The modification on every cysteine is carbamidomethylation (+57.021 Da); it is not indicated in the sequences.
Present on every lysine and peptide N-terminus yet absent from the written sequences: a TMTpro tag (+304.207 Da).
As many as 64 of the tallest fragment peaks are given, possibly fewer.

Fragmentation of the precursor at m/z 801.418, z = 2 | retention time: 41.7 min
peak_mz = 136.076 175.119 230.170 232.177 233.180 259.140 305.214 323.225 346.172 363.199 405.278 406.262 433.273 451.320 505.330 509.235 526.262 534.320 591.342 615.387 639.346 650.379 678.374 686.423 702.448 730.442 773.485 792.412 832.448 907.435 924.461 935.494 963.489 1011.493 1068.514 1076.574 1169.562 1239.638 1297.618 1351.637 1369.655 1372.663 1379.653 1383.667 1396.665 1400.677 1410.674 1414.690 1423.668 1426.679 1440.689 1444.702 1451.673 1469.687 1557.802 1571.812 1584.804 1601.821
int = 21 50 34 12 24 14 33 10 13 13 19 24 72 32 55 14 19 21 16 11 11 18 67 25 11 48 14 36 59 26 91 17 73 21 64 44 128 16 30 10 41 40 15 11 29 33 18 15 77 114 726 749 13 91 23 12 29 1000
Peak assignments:
ion	m/z
y1+	175.12
y3+	363.20
y4+	526.26
y5+	639.35
y8+	924.46
y9+	1011.49
y10+	1068.51
y11+	1169.56
b1+	433.27
b2+	534.32
b3+	591.34
b4+	678.37
b6+	832.45
b7+	963.49
b8+	1076.57
b9+	1239.64
y2-NH3+	259.14
y3-NH3+	346.17
y4-NH3+	509.24
y8-NH3+	907.44
a1+	405.28
a4+	650.38
a7+	935.49
precursor-H2O++	792.41
precursor+	1601.82
immonium Y	136.08
whole tag	305.21
Best match: QTGSPGMIYSTR [99%]
Modified residues: only the fixed ones
Molecular formula: C62[13C]7H113N17[15N]2O22S
Bond coverage: 9 of 11
Protein match: Voltage-gated potassium channel subunit beta-2 (Kcnab2, P62483)
Residues: 17-28
Observed mass: 1600.821 Da
Stretches of unproven order: P5-G6, S10-T11

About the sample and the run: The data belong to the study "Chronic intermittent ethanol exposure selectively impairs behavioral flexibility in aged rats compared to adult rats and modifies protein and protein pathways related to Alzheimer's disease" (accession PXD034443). Organism of origin: Rattus norvegicus. Recorded for this sample: material: hippocampus; time: aged (70 weeks old at start); tmt mix: ethanol gavage and water gavage rats; fraction: 2. Enzyme used for proteolysis: trypsin. Instrument used: Q Exactive HF.